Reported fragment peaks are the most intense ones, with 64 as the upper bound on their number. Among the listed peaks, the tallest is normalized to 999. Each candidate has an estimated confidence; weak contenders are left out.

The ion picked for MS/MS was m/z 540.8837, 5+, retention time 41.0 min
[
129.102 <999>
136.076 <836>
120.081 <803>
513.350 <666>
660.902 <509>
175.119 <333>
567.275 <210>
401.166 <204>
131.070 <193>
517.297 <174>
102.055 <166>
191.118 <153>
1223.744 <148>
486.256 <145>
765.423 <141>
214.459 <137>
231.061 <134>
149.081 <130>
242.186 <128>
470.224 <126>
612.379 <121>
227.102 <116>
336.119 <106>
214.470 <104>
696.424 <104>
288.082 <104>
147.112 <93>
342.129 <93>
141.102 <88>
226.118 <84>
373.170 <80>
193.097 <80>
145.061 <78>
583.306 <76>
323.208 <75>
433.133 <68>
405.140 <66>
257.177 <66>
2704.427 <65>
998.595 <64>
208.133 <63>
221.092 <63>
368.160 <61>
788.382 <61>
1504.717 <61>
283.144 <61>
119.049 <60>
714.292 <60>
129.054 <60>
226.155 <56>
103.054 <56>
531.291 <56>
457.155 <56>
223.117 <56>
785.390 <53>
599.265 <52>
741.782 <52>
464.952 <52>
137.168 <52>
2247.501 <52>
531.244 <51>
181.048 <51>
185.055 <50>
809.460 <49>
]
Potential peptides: {"IKDEPEDDGYFAPPKEDIKPLKR": "fairly high"}
Mods: none
Intensity explained: 59%
Backbone bonds with an ion: 9 of 22
Taxon: Mus musculus
Order not shown by the fragments: I1-K2, D3-E4, E6-F11, P14-K15, E16-K19, P20-K22
Annotation:
[
129.102 <999> (unknown)
136.076 <836> (Y immonium)
120.081 <803> (F immonium)
513.350 <666> (y4)
660.902 <509> (y11 2+)
175.119 <333> (y1)
567.275 <210> (int. PPKED)
401.166 <204> (unknown)
131.070 <193> (unknown)
517.297 <174> (unknown)
102.055 <166> (E immonium)
191.118 <153> (unknown)
1223.744 <148> (y10)
486.256 <145> (b4)
765.423 <141> (unknown)
214.459 <137> (unknown)
231.061 <134> (int. DD)
149.081 <130> (unknown)
242.186 <128> (b2)
470.224 <126> (int. KDEP)
612.379 <121> (y10 2+)
227.102 <116> (int. EP)
336.119 <106> (int. DGY)
214.470 <104> (unknown)
696.424 <104> (y12 2+)
288.082 <104> (int. DDG)
147.112 <93> (unknown)
342.129 <93> (int. DEP)
141.102 <88> (unknown)
226.118 <84> (unknown)
373.170 <80> (int. KDE)
193.097 <80> (int. GY-CO)
145.061 <78> (unknown)
583.306 <76> (b5)
323.208 <75> (int. PPK)
433.133 <68> (unknown)
405.140 <66> (unknown)
257.177 <66> (y4 2+)
2704.427 <65> (unknown)
998.595 <64> (y8)
208.133 <63> (unknown)
221.092 <63> (int. GY)
368.160 <61> (int. GYF)
788.382 <61> (unknown)
1504.717 <61> (unknown)
283.144 <61> (unknown)
119.049 <60> (unknown)
714.292 <60> (unknown)
129.054 <60> (unknown)
226.155 <56> (int. PK)
103.054 <56> (unknown)
531.291 <56> (unknown)
457.155 <56> (int. PEDD)
223.117 <56> (unknown)
785.390 <53> (unknown)
599.265 <52> (unknown)
741.782 <52> (unknown)
464.952 <52> (unknown)
137.168 <52> (unknown)
2247.501 <52> (unknown)
531.244 <51> (unknown)
181.048 <51> (unknown)
185.055 <50> (unknown)
809.460 <49> (unknown)
]

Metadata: Species of origin: Mus musculus. Sample details: strain: Fh1fl/fl cell line; material: cells; genotype: wild type (Fh1 floxed); treatment: normal IgG pull-down; time: 48 hours culture; extract: RIME immunoprecipitation, on-bead tryptic digest. Digestion enzyme: trypsin. Spectra were acquired by HCD fragmentation; the instrument was Q Exactive HF.